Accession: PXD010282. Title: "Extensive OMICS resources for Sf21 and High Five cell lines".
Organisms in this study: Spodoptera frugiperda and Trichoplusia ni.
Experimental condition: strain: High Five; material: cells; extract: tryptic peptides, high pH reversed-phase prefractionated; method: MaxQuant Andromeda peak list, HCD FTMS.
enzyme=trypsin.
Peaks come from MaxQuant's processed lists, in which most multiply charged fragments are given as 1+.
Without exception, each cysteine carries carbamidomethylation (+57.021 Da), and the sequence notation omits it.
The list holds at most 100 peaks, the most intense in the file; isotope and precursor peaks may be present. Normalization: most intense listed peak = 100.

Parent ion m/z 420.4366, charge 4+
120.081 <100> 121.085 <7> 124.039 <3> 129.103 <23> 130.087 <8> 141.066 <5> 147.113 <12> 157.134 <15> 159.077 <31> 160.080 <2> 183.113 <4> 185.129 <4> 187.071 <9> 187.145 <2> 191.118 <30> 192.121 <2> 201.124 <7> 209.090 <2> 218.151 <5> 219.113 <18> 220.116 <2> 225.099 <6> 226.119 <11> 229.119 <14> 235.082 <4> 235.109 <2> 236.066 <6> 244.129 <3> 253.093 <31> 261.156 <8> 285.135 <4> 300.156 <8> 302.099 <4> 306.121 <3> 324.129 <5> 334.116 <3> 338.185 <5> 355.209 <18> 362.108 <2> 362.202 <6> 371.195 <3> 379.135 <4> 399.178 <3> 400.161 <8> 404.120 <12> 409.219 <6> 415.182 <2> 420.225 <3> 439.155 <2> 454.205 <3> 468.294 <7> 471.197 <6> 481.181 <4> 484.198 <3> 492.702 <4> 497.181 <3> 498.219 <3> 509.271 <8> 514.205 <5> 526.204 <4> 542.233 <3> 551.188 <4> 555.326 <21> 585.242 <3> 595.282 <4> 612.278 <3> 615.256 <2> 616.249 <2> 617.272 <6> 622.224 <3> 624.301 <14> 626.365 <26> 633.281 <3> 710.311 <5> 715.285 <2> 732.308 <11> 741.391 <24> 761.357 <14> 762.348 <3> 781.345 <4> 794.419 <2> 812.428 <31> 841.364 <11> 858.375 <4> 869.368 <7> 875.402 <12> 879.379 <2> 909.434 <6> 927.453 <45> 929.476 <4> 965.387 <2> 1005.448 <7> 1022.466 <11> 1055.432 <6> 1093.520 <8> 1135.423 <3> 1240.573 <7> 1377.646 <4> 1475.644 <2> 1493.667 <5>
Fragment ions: 147.113 y1 +K | 261.156 y2 +N | 362.202 y3 +T | 509.271 y4 +F | 624.301 y5 +D | 761.357 y6 +H | 875.402 y7 +N | 1022.466 y8 +F | 1093.520 y9 +A | 1240.573 y10 +F | 1377.646 y11 +H | 498.219 y12³⁺ +D | 187.071 b2 +DA | 302.099 b3 +D | 439.155 b4 +H | 1055.432 b9 | 129.103 y1-H2O | 130.087 y1-NH3 | 244.129 y2-NH3 | 858.375 y7-NH3 | 1005.448 y8-NH3 | 612.278 y10-NH3²⁺ | 1475.644 y12-NH3 | 159.077 a2 | 324.129 internal-ADH | 399.178 internal-FNH | 400.161 internal-DHF | 471.197 internal-ADHF | 514.205 internal-FNHD | 120.081 immonium F | 121.085 immonium F M+1 | 160.080 a2 M+1
Interpretation: DADHFAFNHDFTNK
Match confidence: near certain, 99%
PTMs: none
Monoisotopic mass: 1677.7172 Da
Mass error: +0.1 ppm
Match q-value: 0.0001
Species: Trichoplusia ni
Precursor neutral mass: 1677.717 Da
Stretches of unproven order: D1-A2